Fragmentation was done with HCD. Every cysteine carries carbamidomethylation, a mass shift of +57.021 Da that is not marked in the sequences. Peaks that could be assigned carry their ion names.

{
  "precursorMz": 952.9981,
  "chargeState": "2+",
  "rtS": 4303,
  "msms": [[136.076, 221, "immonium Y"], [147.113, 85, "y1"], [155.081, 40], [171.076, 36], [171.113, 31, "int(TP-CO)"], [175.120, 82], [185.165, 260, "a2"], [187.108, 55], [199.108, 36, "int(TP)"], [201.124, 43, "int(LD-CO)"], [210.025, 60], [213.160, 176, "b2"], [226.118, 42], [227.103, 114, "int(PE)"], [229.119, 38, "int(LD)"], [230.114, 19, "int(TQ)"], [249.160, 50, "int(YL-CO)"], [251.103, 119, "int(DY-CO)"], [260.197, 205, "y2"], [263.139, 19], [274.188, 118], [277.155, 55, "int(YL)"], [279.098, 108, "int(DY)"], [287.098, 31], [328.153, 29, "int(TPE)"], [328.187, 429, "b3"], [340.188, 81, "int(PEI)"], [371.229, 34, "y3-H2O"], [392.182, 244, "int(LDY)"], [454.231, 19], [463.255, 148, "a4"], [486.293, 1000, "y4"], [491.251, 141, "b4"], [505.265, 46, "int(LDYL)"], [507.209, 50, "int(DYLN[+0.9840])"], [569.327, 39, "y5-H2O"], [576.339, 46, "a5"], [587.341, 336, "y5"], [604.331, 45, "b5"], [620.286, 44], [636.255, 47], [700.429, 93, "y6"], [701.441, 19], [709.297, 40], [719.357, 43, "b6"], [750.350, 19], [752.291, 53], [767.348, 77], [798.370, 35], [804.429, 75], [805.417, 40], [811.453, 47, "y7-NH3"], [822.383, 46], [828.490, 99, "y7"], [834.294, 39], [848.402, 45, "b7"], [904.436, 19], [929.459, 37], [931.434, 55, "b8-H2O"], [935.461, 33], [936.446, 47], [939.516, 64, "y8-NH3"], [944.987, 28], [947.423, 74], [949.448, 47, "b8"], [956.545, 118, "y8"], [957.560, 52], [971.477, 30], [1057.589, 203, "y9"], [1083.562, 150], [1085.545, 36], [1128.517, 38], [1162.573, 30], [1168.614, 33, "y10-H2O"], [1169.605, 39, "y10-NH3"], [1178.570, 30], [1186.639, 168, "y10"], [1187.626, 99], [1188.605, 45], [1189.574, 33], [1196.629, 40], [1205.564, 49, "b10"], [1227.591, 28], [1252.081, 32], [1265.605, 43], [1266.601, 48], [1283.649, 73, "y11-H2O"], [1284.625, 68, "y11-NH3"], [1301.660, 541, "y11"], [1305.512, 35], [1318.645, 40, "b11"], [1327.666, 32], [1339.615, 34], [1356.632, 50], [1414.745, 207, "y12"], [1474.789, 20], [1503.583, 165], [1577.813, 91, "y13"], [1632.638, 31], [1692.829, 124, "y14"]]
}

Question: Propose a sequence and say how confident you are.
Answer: VLDYLN[+0.9840]ETQQLTPEIK, 99%